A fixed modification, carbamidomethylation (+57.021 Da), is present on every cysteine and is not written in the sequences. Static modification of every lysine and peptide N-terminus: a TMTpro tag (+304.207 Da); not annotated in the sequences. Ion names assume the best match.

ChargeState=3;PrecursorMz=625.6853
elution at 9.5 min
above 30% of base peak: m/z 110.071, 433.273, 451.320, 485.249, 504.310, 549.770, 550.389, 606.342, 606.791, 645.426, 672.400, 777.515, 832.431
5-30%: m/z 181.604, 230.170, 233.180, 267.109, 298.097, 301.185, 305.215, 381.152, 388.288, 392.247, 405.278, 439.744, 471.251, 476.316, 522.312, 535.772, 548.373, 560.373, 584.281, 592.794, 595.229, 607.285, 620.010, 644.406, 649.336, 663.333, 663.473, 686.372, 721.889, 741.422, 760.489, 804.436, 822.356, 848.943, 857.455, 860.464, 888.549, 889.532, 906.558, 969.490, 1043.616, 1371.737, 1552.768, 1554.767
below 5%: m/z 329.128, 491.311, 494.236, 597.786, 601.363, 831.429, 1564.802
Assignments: H immonium (110.071), int HE (267.109), int CH (298.097), tag ion (305.215), int PAC (329.128), int HEN (381.152), a1 (405.278), b1 (433.273), y1 (451.320), a2 (476.316), b6++ (485.249), int HENL (494.236), b2 (504.310), y6++ (522.312), b7++ (549.770), y2 (550.389), int PACHE (595.229), b8-H2O++ (597.786), b3 (601.363), b8++ (606.791), prec-NH3+++ (620.010), a4 (644.406), b9++ (663.333), y3 (663.473), b4 (672.400), y9++ (686.372), y10++ (721.889), y4-NH3 (760.489), y4 (777.515), a5 (804.436), b5 (832.431), y5-H2O (888.549), y5-NH3 (889.532), y5 (906.558), b6 (969.490), y6 (1043.616), y9 (1371.737)
Candidate: QAPACHENLVK [99%]
Molecular formula: C69[13C]14H137N19[15N]4O23S
Monoisotopic mass: 1874.0329 Da
Source protein: AP-2 complex subunit alpha-2 (Ap2a2, P17427)
Residues: 487-497
Termini: one end was not made by the enzyme
Order not fixed by the main ion series: none

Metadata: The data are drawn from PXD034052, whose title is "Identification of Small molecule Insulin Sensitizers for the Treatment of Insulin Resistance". The material is from Mus musculus. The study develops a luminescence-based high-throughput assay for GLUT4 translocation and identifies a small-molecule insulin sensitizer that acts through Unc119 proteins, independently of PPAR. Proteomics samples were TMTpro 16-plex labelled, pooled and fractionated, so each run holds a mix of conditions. Sample conditions: multiplex: pooled TMTpro-16plex channels of mixed experimental conditions. Digestion was done with trypsin. Acquisition details: instrument Orbitrap Eclipse, fragmentation HCD.